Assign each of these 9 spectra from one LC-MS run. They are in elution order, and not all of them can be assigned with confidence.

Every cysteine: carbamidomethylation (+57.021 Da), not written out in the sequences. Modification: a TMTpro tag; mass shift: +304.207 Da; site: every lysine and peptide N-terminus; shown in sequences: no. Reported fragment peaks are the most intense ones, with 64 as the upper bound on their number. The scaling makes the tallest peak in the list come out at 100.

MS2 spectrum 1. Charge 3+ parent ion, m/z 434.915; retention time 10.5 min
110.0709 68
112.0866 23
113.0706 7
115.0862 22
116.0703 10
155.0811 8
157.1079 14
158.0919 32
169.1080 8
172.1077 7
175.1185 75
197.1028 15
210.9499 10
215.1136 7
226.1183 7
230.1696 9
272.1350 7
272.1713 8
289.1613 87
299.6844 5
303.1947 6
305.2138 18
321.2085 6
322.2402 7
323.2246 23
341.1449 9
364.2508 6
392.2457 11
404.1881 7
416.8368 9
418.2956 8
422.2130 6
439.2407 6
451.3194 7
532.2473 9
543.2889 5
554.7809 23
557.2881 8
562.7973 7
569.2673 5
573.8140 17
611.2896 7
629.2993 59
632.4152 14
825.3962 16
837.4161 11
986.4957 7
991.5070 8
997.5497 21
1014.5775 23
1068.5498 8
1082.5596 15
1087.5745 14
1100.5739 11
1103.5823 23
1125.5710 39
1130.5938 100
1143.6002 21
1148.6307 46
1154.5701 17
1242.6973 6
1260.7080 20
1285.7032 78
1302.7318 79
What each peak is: y1 +R = 175.1185; y3 +GG = 289.1613; y4 +D = 404.1881; y6 +GA = 532.2473; y7 +P = 629.2993; b7 = 1014.5775; y1-H2O = 157.1079; y1-NH3 = 158.0919; y2-NH3 = 215.1136; y3-NH3 = 272.1350; y7-H2O = 611.2896; y9-NH3 = 825.3962; b7-NH3 = 997.5497; prec = 1302.7318; internal PGA = 226.1183; internal PGAD = 341.1449; R-NH3 immonium = 112.0866; whole tag = 305.2138
Leading candidate: RGRPGADGGR, probability 90%

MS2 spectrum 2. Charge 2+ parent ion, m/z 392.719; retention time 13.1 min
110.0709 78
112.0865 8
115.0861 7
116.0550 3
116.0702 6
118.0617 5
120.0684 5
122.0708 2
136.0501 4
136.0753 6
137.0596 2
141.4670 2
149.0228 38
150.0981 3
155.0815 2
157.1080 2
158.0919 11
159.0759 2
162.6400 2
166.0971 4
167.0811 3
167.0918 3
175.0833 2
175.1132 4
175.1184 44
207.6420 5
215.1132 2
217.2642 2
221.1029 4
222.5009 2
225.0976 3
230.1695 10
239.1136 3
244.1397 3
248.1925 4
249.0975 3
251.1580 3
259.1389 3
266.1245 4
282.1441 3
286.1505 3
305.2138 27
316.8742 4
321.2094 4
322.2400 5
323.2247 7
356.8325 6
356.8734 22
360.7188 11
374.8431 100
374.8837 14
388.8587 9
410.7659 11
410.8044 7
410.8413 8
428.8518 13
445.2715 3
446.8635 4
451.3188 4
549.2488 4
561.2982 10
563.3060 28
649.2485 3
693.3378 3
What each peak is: no ion series assigned
Leading candidate: unknown

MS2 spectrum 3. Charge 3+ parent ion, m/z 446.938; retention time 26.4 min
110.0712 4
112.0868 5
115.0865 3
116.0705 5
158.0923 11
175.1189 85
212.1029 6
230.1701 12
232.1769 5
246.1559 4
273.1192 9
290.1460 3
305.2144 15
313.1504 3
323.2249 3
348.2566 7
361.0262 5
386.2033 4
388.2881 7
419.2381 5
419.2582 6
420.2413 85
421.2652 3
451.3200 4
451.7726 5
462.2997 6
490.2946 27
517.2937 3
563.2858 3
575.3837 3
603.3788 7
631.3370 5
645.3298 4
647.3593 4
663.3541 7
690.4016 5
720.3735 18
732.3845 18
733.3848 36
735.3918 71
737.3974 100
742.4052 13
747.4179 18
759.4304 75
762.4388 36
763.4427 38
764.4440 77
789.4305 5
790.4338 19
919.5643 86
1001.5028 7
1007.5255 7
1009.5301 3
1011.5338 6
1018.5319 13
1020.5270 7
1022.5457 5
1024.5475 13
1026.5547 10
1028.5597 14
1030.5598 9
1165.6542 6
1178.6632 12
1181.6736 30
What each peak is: y1 +R = 175.1189; y6 = 919.5643; b1 +D = 420.2413; b2 +P = 517.2937; b5 +ASG = 732.3845; y1-NH3 = 158.0923; y6-NH3(2+) = 451.7726; internal PASG = 313.1504; R-NH3 immonium = 112.0868; whole tag = 305.2144
Leading candidate: DPASGKR, probability 25%

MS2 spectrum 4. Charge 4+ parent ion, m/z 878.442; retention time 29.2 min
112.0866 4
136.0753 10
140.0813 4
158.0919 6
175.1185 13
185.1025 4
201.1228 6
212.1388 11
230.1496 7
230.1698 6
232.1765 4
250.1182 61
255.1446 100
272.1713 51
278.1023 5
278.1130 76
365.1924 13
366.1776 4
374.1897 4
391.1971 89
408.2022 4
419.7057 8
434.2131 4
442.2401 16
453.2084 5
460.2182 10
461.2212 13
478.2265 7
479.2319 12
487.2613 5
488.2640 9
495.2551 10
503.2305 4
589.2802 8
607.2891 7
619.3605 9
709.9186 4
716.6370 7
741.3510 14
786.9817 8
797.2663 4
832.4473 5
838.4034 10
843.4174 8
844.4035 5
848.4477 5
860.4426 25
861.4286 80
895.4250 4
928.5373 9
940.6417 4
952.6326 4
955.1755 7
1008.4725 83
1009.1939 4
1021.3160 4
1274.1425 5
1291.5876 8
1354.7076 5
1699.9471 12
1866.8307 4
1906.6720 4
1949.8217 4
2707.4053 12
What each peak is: no ion series assigned
Leading candidate: none found

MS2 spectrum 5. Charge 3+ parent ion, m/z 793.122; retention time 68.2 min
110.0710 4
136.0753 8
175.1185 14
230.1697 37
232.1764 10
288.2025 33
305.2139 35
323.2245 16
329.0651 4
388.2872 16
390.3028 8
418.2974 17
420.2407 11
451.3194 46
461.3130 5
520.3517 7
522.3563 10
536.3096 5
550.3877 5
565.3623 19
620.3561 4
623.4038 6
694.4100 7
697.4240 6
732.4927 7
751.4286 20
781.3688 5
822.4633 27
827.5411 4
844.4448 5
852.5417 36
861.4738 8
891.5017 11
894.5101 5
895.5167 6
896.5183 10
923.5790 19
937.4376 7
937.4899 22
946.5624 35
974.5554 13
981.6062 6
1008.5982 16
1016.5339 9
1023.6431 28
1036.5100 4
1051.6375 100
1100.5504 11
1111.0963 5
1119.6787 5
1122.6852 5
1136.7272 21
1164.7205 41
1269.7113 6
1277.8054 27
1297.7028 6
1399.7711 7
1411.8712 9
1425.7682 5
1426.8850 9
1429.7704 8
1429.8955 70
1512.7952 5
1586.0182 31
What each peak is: no ion series assigned
Leading candidate: unassigned
Seems to contain ions of: DREVGIPPEQSLETAK (3+), giving y1 = 451.3194; y2 = 522.3563; y3 = 623.4038; b5 = 861.4738; b6 = 974.5554; b9 = 1297.7028; b10 = 1425.7682; b11 = 1512.7952

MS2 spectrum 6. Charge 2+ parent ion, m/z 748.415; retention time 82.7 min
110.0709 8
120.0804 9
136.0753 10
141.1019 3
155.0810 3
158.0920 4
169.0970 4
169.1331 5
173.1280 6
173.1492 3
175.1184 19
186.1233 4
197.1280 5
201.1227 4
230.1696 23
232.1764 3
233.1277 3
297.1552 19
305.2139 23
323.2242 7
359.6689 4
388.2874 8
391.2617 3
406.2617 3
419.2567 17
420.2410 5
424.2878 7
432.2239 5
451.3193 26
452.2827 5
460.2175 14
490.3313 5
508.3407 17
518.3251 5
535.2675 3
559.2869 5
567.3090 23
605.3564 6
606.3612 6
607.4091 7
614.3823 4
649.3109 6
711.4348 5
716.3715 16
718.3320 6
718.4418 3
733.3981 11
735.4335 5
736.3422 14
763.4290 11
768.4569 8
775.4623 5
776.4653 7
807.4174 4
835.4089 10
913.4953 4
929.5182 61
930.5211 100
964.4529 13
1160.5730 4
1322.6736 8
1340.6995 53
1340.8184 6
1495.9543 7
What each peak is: y1 +R = 175.1184; y6 = 733.3981; y8 +PV = 929.5182; b1 +F = 452.2827; b2 +D = 567.3090; b4 +PV = 763.4290; y1-NH3 = 158.0920; y6-NH3 = 716.3715; a1 = 424.2878; a4 = 735.4335; internal PAQ = 297.1552; internal PAQY = 460.2175; internal PAQYV = 559.2869; F immonium = 120.0804; Y immonium = 136.0753; whole tag = 305.2139
Leading candidate: FDPVPAQYVR, probability 45%
Apparently also in the isolation window: NVSIGIVGK (2+), giving y1 = 451.3193; y2 = 508.3407; b2 = 518.3251; b3 = 605.3564; y3 = 607.4091; b4 = 718.4418; b5 = 775.4623

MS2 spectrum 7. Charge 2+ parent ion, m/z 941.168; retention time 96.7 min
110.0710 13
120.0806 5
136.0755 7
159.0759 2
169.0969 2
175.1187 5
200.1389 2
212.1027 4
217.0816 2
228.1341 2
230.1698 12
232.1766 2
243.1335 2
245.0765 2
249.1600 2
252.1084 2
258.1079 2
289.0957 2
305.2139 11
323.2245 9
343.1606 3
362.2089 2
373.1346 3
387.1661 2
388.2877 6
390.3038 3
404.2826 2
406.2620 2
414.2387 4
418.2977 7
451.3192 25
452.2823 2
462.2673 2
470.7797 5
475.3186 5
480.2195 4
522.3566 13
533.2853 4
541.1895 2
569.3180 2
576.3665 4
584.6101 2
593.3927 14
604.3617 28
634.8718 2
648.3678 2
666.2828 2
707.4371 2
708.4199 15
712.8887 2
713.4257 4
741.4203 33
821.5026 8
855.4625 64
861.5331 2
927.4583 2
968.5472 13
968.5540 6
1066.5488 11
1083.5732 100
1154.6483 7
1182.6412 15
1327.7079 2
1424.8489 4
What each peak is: no ion series assigned
Leading candidate: not identified

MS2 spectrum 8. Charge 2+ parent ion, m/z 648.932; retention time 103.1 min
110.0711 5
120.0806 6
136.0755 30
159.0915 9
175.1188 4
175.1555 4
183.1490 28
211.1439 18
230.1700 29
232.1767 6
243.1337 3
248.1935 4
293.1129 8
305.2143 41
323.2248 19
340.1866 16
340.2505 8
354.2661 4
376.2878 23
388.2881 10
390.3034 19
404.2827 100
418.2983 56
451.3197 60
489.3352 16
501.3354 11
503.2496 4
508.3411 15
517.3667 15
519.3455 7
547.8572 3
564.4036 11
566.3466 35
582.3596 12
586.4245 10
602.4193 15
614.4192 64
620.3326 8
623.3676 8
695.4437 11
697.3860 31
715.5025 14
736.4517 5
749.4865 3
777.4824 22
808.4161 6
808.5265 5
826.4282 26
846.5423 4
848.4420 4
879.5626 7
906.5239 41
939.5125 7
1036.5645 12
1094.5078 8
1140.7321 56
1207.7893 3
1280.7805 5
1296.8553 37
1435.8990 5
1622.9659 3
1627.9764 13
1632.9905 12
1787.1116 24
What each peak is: no ion series assigned
Leading candidate: no reliable match
Seems to contain ions of: VPIYEPLEMDK (3+), giving y1 = 451.3197; b2 = 501.3354; y2 = 566.3466; b3 = 614.4192; y3 = 697.3860; b4 = 777.4824; y4 = 826.4282; b5 = 906.5239; y5 = 939.5125; y6 = 1036.5645

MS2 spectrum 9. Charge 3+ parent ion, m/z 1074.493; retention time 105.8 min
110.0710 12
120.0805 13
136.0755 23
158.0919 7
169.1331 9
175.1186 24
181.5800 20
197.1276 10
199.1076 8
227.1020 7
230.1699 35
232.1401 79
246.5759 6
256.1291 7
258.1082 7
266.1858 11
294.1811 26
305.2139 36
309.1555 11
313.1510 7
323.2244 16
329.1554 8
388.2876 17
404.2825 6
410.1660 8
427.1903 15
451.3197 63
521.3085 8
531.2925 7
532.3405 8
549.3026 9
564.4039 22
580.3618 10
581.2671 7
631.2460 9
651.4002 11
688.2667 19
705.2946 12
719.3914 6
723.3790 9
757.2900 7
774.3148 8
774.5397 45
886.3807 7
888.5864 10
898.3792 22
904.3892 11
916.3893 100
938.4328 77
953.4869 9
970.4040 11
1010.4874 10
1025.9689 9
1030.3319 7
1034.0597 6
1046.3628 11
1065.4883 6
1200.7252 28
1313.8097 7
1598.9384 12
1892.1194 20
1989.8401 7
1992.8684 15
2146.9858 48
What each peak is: no ion series assigned
Leading candidate: no reliable match

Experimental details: Sample: Mus musculus. The sample: material: chondrocytes; extract: total protein (unenriched); fraction: 05. Protease used: trypsin. Spectrometer: Orbitrap Fusion Lumos.